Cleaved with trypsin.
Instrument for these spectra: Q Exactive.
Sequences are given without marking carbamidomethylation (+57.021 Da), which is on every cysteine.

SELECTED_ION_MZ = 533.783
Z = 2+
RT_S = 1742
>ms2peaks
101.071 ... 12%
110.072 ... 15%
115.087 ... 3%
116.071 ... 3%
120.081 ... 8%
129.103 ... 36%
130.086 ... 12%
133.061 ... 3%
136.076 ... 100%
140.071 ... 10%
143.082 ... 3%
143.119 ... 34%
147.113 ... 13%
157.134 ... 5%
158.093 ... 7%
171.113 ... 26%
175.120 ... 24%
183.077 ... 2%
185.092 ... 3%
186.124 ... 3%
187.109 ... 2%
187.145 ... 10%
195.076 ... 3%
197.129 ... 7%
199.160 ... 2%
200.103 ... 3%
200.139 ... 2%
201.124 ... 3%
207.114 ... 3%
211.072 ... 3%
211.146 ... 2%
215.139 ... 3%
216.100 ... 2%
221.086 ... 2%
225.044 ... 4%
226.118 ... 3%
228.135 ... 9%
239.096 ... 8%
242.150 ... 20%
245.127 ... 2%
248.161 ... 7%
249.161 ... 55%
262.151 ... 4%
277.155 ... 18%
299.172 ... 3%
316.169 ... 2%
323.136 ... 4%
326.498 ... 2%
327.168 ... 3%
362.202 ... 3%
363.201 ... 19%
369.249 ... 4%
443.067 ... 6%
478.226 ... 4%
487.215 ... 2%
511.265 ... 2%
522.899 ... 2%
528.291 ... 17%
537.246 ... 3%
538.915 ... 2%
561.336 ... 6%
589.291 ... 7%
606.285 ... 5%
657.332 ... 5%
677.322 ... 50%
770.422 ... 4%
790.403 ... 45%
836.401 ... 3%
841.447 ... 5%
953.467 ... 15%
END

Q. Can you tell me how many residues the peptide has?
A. The peptide has 9 residues.

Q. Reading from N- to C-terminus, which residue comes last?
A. Residue: arginine (R).

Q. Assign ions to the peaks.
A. [(101.07, "immonium Q"), (136.08, "immonium Y"), (158.09, "y1-NH3"), (175.12, "y1"), (200.10, "internal-AQ"), (245.13, "y2-NH3"), (249.16, "a2"), (262.15, "y2"), (277.16, "b2"), (363.20, "y3"), (478.23, "y4"), (606.29, "y5"), (677.32, "y6"), (790.40, "y7"), (953.47, "y8")]

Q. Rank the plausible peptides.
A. IYIAQDTSR, 99%

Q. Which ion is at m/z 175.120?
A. Identity of m/z 175.120: y1 - the last residue (R), charge 1+.